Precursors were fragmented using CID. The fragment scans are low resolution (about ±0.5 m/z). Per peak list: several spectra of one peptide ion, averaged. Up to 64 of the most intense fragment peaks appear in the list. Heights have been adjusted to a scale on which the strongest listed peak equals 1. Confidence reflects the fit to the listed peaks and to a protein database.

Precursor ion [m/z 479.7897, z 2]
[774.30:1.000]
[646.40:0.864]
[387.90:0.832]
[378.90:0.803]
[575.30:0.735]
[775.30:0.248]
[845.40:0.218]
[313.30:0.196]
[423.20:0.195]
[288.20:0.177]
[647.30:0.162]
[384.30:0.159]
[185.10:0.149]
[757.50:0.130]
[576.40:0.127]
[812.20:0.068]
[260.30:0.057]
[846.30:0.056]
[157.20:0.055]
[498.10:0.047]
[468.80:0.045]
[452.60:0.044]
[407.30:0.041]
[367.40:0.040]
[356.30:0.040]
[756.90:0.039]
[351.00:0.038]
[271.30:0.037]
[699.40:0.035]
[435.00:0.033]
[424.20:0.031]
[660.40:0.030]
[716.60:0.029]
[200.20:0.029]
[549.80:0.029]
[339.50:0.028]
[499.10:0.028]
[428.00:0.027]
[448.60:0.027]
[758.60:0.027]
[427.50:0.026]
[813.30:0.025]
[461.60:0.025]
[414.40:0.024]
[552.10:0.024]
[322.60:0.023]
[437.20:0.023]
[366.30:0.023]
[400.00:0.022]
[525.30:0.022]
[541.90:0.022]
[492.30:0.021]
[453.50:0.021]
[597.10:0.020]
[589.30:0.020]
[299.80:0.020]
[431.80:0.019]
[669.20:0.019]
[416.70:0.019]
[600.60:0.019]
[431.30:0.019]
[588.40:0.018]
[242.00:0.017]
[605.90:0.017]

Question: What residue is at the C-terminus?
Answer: Lysine (K).

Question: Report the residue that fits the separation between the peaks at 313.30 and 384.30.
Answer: The gap equals 71.00 and corresponds to alanine (A), which has a residue mass of 71.04.

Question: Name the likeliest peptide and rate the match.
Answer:
1) IAQAPAFLK, 99%

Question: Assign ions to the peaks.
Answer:
157.20  a2
185.10  b2
260.30  y2
288.20  y5++
313.30  b3
366.30  b4-H2O
384.30  b4
387.90  y7++
407.30  y3
423.20  y8++
575.30  y5
576.40  y5 isotope
646.40  y6
647.30  y6 isotope
699.40  b7
757.50  y7-NH3
758.60  y7-NH3 isotope
774.30  y7
775.30  y7 isotope
845.40  y8
846.30  y8 isotope

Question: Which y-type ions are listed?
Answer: y2, y3, y5, y6, y7 and y8.

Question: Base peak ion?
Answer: Ion y7 is the peak at m/z 774.30: the last 7 residues (QAPAFLK), charge 1+.